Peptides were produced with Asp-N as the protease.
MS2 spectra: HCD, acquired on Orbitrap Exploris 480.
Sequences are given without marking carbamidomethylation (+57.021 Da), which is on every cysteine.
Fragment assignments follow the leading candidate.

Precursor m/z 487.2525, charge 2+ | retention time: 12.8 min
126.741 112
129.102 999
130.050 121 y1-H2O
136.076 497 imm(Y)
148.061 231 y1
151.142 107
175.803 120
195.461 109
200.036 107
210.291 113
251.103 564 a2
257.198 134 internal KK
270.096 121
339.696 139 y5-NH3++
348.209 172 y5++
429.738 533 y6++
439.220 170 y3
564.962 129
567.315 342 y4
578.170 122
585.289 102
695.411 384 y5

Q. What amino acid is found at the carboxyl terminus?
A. Glutamate, written E.

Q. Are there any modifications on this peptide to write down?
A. No.

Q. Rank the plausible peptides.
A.
  DYKKKYE [99%]

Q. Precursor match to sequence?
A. The mass error is -1.2 ppm, as the calculated m/z is 487.2531.